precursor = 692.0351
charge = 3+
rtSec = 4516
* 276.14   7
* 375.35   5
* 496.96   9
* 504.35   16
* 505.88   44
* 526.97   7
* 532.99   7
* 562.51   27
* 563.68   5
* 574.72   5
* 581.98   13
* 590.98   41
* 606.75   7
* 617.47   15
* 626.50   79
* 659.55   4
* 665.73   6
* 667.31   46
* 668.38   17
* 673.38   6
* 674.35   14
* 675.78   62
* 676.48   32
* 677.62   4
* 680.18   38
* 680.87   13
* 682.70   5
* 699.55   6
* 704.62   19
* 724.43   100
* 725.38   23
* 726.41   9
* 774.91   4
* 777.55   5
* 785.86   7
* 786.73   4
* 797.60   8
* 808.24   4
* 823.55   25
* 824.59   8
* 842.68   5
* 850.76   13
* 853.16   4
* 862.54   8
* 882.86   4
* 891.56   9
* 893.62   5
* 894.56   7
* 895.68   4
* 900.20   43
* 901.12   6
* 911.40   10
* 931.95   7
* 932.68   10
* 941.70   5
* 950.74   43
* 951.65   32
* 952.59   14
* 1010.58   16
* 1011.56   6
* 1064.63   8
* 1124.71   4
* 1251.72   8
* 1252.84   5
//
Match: QAAVGDALANVLGAVGYEVTR
Estimated confidence: firm
Chemical formula: C90H148N26O30
Precursor error: -1.0 ppm
Matched intensity: 71%
Residues the ladder does not order: Q1-V4, G5-A9
Marked peaks: [(276.14, "y2"), (375.35, "y3"), (504.35, "y4"), (667.31, "y5"), (724.43, "y6"), (823.55, "y7"), (894.56, "y8"), (1064.63, "y10"), (532.99, "y10 2+"), (853.16, "y17 2+"), (797.60, "b9"), (911.40, "b10"), (1010.58, "b11"), (505.88, "b11 2+"), (562.51, "b12 2+"), (590.98, "b13 2+"), (1251.72, "b14"), (626.50, "b14 2+"), (675.78, "b15 2+"), (704.62, "b16 2+"), (850.76, "b18 2+"), (900.20, "b19 2+"), (950.74, "b20 2+"), (496.96, "b11-H2O 2+"), (581.98, "b13-H2O 2+"), (617.47, "b14-H2O 2+"), (941.70, "b20-H2O 2+"), (668.38, "y5 isotope"), (725.38, "y6 isotope"), (895.68, "y8 isotope"), (1011.56, "b11 isotope"), (1252.84, "b14 isotope")]

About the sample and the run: Experimental condition: run type: fraction series; organism: Methanosaeta and Candidatus Velamenicoccus archaeovorus (enrichment culture); material: cells; medium: methanogenic medium with limonene as carbon source; extract: 10 000 S pellet (10kS cells); fraction: gel slice 04. Digestion was done with trypsin. Instrument: LTQ Orbitrap Velos (fragmentation by CID). MS2 resolution: low (0.5 m/z tolerance).